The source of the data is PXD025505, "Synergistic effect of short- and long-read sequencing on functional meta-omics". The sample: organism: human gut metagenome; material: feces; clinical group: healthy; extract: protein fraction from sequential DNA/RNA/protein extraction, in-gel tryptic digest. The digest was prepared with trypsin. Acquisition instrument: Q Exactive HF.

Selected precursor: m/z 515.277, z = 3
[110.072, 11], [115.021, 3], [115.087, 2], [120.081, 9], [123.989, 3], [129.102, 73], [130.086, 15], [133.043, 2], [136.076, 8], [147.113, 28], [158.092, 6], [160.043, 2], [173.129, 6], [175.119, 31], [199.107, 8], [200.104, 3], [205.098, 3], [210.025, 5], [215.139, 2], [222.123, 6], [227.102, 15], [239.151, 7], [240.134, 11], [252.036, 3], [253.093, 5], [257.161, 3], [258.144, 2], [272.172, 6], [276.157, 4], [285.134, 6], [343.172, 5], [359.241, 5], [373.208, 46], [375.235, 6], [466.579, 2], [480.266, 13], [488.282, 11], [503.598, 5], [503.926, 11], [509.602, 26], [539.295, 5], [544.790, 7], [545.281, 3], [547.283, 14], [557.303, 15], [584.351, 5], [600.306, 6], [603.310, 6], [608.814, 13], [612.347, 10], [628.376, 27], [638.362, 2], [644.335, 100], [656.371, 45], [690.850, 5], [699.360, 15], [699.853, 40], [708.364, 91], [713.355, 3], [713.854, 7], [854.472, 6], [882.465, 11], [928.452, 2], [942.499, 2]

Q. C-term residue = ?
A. Arginine [R].

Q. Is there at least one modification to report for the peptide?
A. None to report.

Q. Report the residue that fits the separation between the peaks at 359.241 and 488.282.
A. They sit 129.041 apart, and that matches glutamate (E) (residue mass 129.043).

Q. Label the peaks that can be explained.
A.
175.119,y1
359.241,y3
488.282,y4
603.310,y5
480.266,y8²⁺
544.790,y9²⁺
608.814,y10²⁺
644.335,y11²⁺
708.364,y12²⁺
257.161,b2
158.092,y1-NH3
942.499,y8-NH3
600.306,y10-NH3²⁺
699.360,y12-H2O²⁺
699.853,y12-NH3²⁺
239.151,b2-H2O
240.134,b2-NH3
120.081,b2-H2O²⁺
509.602,precursor-NH3³⁺
200.104,int QA

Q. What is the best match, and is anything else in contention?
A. KQAQESIRDEALR
Confidence in the match: high, 99%